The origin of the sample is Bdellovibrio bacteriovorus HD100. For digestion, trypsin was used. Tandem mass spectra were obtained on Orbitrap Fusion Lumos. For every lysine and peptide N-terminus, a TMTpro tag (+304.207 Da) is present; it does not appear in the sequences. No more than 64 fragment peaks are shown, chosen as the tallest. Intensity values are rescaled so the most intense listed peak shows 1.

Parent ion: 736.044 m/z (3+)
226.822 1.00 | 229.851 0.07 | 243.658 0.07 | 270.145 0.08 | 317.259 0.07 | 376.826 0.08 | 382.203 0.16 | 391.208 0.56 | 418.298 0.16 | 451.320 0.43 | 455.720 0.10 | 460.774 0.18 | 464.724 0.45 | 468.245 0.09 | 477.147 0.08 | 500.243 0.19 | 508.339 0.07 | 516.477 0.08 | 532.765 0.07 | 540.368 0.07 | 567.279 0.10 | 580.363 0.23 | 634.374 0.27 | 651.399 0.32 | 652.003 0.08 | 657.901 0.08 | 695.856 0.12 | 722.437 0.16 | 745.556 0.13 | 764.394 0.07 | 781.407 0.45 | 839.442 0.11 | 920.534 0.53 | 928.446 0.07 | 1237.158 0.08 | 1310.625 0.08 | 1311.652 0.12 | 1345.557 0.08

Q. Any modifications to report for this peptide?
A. Yes. To be listed: oxidation on M4 and oxidation on M5.

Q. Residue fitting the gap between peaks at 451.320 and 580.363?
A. The two peaks differ by 129.043; this matches glutamate (E), residue mass 129.043.

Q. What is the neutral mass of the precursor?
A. The m/z less the proton mass (1.00728), all multiplied by 3, is 2205.110 Da.

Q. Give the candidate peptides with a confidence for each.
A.
1. ITDM[Oxidation]M[Oxidation]AESAPTAAEK - 99%

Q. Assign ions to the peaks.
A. y1+ +K (451.320), y2+ +E (580.363), y3+ +A (651.399), y4+ +A (722.437), y6+ +PT (920.534), y6++ (460.774), b1+ +I (418.298), b3+ +TD (634.374), b4+ +M[Oxidation] (781.407), b5+ +M[Oxidation] (928.446), int. APT (270.145)

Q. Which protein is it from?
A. Flagellar motor switch protein FliG C-terminal domain-containing protein (B9G79_14110, A0A1Z3NB04), residues 103 to 117.